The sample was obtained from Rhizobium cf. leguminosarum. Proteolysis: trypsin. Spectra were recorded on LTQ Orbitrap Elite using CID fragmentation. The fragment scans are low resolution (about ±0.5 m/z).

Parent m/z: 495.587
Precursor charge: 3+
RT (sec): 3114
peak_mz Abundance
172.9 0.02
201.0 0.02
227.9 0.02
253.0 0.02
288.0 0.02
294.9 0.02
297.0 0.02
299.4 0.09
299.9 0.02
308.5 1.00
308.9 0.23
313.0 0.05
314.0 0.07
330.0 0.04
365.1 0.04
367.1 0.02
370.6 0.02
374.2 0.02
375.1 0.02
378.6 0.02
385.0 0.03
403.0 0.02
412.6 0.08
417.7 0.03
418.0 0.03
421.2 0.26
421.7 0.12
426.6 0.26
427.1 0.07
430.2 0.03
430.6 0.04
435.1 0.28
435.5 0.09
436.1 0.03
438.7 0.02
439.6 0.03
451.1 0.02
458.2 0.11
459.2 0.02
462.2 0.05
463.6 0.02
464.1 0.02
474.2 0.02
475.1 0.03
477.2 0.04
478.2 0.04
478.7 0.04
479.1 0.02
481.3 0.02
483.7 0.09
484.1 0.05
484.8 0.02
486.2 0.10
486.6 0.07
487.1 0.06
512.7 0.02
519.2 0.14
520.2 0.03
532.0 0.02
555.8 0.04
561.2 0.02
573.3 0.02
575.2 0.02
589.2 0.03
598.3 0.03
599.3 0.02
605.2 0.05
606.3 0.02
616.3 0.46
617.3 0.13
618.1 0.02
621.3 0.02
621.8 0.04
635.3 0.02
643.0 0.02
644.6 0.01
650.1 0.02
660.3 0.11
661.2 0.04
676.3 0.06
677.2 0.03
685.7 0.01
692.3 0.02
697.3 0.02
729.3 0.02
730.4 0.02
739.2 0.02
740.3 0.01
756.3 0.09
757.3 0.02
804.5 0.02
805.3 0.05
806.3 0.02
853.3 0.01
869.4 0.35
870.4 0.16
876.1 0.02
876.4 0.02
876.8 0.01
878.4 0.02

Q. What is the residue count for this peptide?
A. 13 amino acid residues.

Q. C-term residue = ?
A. Arginine (R).

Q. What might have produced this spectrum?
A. NEFHDILPGSSIR
Reliability: high, 99%

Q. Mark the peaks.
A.
  308.5 y(6)^2+
  412.6 y(8)-H2O^2+
  421.7 y(8)^2+
  426.6 b(7)-H2O^2+ or b(7)-NH3^2+
  435.1 b(7)^2+
  462.2 y(4)
  483.7 b(8)^2+
  519.2 y(5)
  520.2 y(5) M+1
  555.8 b(10)^2+
  616.3 y(6)
  617.3 y(6) M+1
  621.3 y(11)^2+
  729.3 y(7)
  756.3 b(6)
  757.3 b(6) M+1
  869.4 b(7)
  870.4 b(7) M+1